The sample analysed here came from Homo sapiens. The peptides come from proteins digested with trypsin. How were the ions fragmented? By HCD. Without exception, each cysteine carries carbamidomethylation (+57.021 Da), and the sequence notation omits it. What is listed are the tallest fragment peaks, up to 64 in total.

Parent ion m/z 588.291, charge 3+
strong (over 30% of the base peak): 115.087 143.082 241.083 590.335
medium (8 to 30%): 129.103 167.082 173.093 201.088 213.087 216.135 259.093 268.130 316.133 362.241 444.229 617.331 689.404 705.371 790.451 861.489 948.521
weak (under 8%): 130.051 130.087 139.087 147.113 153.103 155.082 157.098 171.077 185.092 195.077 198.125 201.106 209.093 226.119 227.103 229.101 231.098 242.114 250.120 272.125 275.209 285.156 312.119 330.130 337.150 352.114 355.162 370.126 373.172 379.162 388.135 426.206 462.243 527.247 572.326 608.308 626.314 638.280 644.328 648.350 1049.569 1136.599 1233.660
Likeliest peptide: AAEEEPSTSATVPMSKK
P(correct): 0.99
Not ruled out: none close
Elemental formula: C73H123N19O29S | Calculated mass: 1761.8455 Da | Cleavages seen: 13 of 16 | From protein: RING-type E3 ubiquitin-protein ligase PPIL2 (PPIL2, Q13356) | Neutral mass: 1761.851 Da
Assigned peaks: a2+ at 115.087 | y1-H2O+ at 129.103 | y1-NH3+ at 130.087 | b2+ at 143.082 | y1+ at 147.113 | AT-H2O internal at 155.082 | PS-CO internal at 157.098 | PS-H2O internal at 167.082 | AT internal at 173.093 | PS internal at 185.092 | SK-H2O internal at 198.125 | AE internal at 201.088 | PM-CO internal at 201.106 | EP-H2O internal at 209.093 | SK internal at 216.135 | EP internal at 227.103 | PM internal at 229.101 | EE-CO internal at 231.098 | EE-H2O internal at 241.083 | EE internal at 259.093 | b3+ at 272.125 | y2+ at 275.209 | AEE-H2O internal at 312.119 | PMS internal at 316.133 | AEE internal at 330.130 | y3+ at 362.241 | EEE-H2O internal at 370.126 | PSTS internal at 373.172 | EEE internal at 388.135 | PMSK internal at 444.229 | y5-H2O+ at 572.326 | y5+ at 590.335 | y12++ at 617.331 | y6+ at 689.404 | y7+ at 790.451 | y8+ at 861.489 | y9+ at 948.521 | y10+ at 1049.569 | y11+ at 1136.599 | y12+ at 1233.660